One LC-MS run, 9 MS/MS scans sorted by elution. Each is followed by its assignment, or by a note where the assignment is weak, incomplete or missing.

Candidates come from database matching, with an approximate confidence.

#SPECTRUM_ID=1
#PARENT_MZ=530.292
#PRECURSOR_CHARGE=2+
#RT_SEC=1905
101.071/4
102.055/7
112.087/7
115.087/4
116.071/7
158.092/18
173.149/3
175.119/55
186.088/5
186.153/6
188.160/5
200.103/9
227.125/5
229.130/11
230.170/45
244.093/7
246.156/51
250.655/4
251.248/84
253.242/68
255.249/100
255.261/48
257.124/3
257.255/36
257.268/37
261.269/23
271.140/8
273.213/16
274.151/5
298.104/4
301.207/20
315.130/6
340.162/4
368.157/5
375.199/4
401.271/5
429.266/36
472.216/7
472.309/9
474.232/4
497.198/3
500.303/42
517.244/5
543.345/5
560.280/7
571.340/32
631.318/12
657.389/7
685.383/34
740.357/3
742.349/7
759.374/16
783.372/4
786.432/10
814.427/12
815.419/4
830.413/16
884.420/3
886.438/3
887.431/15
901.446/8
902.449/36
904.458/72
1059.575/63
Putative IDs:
1. [TMT6plex]-AQAANEAR (good)
Monoisotopic mass: 1058.5672 Da
Share of listed intensity explained: 46%
Protein match: cholesterol 7-desaturase (A0A3Q2ECS1)
Observed mass: 1058.569 Da
Annotated peaks: 101.071 = immonium Q, 102.055 = immonium E, 112.087 = immonium R-NH3, 158.092 = y1-NH3, 175.119 = y1, 229.130 = y2-NH3, 230.170 = whole tag, 246.156 = y2, 257.124 = int AAN, 271.140 = int QAA, 273.213 = a1, 301.207 = b1, 315.130 = int ANE, 375.199 = y3, 401.271 = a2, 429.266 = b2, 472.216 = y4-NH3, 472.309 = a3, 500.303 = b3, 543.345 = a4, 560.280 = y5, 571.340 = b4, 631.318 = y6, 657.389 = a5, 685.383 = b5, 742.349 = y7-NH3, 759.374 = y7, 786.432 = a6, 814.427 = b6, 1059.575 = precursor

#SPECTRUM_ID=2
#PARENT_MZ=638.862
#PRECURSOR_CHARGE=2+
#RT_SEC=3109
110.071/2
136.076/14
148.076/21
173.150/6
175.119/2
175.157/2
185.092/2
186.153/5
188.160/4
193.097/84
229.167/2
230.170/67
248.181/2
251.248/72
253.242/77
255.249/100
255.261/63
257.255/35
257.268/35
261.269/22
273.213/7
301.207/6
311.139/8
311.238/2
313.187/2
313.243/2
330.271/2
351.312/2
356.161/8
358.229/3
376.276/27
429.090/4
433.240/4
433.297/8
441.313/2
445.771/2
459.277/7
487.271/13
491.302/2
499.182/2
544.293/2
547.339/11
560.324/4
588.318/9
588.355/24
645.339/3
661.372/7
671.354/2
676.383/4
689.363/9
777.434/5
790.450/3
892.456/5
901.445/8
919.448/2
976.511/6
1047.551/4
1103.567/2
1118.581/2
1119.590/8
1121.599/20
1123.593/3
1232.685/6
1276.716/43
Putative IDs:
1. [TMT6plex]-AGETTPDK[TMT6plex] (good)
Monoisotopic mass: 1275.7076 Da
Share of listed intensity explained: 27%
Observed mass: 1275.709 Da
Annotated peaks: 230.170 = whole tag, 273.213 = a1, 301.207 = b1, 358.229 = b2, 376.276 = y1, 459.277 = a3, 487.271 = b3, 491.302 = y2, 560.324 = a4, 588.318 = b4, 588.355 = y3, 661.372 = a5, 671.354 = b5-H2O, 689.363 = b5, 790.450 = y5, 901.445 = b7, 976.511 = y7, 1276.716 = precursor

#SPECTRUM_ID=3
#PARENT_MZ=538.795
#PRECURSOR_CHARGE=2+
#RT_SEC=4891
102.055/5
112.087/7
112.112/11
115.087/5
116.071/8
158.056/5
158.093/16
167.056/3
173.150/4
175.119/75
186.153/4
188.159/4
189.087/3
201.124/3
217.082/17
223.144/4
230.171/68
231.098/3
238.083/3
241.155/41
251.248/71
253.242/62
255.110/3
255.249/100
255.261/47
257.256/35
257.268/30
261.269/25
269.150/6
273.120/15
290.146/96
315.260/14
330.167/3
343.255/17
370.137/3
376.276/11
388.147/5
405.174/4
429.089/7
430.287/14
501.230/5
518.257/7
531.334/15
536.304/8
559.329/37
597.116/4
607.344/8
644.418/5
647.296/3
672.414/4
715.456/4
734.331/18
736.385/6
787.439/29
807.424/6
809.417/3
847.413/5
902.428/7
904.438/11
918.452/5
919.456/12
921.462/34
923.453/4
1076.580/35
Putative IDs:
1. [TMT6plex]-LSELDDR (good)
Monoisotopic mass: 1075.5712 Da
Share of listed intensity explained: 44%
Observed mass: 1075.575 Da
Annotated peaks: 102.055 = immonium E, 112.087 = immonium R-NH3, 158.093 = y1-NH3, 175.119 = y1, 230.171 = whole tag, 273.120 = y2-NH3, 290.146 = y2, 315.260 = a1, 330.167 = int SEL, 343.255 = b1, 388.147 = y3-NH3, 405.174 = y3, 430.287 = b2, 501.230 = y4-NH3, 518.257 = y4, 531.334 = a3, 559.329 = b3, 644.418 = a4, 647.296 = y5, 672.414 = b4, 734.331 = y6, 787.439 = b5, 1076.580 = precursor

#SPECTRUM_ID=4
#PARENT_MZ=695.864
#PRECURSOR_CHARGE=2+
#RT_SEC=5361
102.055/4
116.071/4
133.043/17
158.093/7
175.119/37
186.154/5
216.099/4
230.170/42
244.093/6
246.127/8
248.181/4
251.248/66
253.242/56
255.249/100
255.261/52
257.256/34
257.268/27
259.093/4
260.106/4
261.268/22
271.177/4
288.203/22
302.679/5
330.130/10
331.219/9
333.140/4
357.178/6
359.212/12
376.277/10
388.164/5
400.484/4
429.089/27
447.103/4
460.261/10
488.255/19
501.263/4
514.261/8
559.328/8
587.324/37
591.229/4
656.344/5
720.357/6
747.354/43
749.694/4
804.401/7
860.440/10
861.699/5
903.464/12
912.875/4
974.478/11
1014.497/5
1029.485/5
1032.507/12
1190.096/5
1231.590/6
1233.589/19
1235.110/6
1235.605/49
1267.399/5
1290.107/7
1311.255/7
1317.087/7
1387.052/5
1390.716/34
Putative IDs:
1. [TMT6plex]-EEVC[Carbamidomethyl]INEIR (firm)
Monoisotopic mass: 1389.7125 Da
Share of listed intensity explained: 38%
Protein match: GMP synthase [glutamine-hydrolyzing] (A0A3Q2E5L2)
Observed mass: 1389.713 Da
Annotated peaks: 102.055 = immonium E, 133.043 = immonium C(cam), 158.093 = y1-NH3, 175.119 = y1, 230.170 = whole tag, 271.177 = y2-NH3, 288.203 = y2, 331.219 = a1, 357.178 = int INE, 359.212 = b1, 388.164 = int C[Carbamidomethyl]IN, 460.261 = a2, 488.255 = b2, 514.261 = y4-NH3, 559.328 = a3, 587.324 = b3, 747.354 = b4, 804.401 = y6, 860.440 = b5, 903.464 = y7, 974.478 = b6, 1014.497 = y8-H2O, 1032.507 = y8, 1390.716 = precursor

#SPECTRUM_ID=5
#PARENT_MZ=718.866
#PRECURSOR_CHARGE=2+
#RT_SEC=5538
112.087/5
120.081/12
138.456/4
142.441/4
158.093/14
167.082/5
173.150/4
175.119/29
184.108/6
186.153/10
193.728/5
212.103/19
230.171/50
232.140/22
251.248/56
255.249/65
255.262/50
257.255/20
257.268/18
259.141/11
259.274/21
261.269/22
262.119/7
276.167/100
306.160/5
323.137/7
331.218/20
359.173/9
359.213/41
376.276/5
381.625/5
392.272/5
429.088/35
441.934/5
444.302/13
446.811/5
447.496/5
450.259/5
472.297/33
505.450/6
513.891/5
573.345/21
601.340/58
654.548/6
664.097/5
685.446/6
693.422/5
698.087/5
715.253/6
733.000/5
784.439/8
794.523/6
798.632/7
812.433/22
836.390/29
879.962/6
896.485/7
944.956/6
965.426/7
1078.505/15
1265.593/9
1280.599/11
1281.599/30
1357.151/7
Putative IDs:
1. [TMT6plex]-ELEPNFSDTR (good)
Monoisotopic mass: 1435.7146 Da
Share of listed intensity explained: 49%
Protein match: Arpin (A0A3Q2DD10)
Observed mass: 1435.717 Da
Annotated peaks: 112.087 = immonium R-NH3, 120.081 = immonium F, 158.093 = y1-NH3, 175.119 = y1, 184.108 = int PN-CO, 212.103 = int PN, 230.171 = whole tag, 259.141 = y2-NH3, 262.119 = int NF, 276.167 = y2, 331.218 = a1, 359.173 = int PNF, 359.213 = b1, 444.302 = a2, 472.297 = b2, 573.345 = a3, 601.340 = b3, 784.439 = a5, 812.433 = b5, 836.390 = y7, 965.426 = y8

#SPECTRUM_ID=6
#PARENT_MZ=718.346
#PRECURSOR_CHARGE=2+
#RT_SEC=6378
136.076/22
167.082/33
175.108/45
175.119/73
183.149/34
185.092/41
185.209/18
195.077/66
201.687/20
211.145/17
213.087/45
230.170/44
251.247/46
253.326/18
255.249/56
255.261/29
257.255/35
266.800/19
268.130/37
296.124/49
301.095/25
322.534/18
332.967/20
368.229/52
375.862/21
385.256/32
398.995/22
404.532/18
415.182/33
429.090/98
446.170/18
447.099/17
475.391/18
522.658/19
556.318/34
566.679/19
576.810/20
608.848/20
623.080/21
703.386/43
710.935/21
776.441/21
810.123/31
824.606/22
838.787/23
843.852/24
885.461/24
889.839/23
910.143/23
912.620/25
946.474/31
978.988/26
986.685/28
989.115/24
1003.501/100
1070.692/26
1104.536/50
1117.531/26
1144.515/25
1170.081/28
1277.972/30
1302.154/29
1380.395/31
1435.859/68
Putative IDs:
1. [Acetyl]-STTTGGGEFGNPLR (good)
Monoisotopic mass: 1434.6739 Da
Share of listed intensity explained: 24%
Observed mass: 1434.677 Da
Annotated peaks: 175.119 = y1, 213.087 = b2-H2O, 368.229 = y3-NH3, 385.256 = y3, 415.182 = b4-H2O, 556.318 = y5, 703.386 = y6, 946.474 = y9, 1003.501 = y10, 1104.536 = y11

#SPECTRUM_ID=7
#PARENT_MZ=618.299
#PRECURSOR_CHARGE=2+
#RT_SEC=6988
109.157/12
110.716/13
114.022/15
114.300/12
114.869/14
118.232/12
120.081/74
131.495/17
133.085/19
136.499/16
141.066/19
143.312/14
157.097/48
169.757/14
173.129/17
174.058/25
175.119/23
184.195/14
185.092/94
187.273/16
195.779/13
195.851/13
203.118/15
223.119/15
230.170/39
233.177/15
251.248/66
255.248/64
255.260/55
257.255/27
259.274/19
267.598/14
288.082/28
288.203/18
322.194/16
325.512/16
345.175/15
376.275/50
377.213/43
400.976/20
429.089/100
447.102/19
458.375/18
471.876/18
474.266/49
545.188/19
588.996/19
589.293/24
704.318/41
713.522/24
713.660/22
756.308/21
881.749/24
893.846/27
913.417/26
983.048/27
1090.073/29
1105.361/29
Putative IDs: no confident match
Observed mass: 1234.583 Da

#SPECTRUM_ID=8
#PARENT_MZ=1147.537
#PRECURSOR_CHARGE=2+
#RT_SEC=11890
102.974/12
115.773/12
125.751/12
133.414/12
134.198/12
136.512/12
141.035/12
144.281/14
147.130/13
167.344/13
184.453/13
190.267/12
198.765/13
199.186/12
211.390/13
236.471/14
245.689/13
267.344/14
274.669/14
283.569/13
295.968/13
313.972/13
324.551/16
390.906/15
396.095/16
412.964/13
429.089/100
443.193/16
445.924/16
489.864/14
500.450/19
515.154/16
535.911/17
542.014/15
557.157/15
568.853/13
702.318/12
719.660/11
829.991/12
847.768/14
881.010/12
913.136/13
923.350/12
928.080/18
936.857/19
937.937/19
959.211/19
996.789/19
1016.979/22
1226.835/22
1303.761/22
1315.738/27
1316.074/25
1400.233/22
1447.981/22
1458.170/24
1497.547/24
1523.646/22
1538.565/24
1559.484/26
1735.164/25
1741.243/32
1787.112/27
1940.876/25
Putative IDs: none found
Observed mass: 2293.059 Da

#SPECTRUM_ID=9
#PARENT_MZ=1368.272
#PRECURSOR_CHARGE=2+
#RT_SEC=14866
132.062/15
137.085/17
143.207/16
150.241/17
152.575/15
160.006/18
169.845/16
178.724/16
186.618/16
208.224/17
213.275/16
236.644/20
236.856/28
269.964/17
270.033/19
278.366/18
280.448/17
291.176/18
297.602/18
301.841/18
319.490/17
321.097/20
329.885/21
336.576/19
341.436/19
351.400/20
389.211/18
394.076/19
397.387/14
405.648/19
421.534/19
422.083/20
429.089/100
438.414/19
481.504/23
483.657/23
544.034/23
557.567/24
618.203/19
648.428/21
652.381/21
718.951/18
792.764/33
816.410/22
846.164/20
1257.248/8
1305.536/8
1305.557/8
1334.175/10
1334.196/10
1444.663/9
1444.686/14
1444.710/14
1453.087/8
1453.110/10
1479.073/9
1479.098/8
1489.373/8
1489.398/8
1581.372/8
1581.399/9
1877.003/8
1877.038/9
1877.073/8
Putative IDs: no reliable match
Observed mass: 2734.529 Da

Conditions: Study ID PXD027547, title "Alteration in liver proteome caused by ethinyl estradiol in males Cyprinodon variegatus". This sample is of Cyprinodon variegatus origin. Conditions of this sample: run type: fraction series; material: liver; sex: male; TMT mix: 5 ethinyl estradiol 100 ng/L pools and 5 solvent control (DMSO) pools; time: 7 days exposure. The digesting enzyme was trypsin. Measurements were performed with LTQ Orbitrap Elite as the instrument.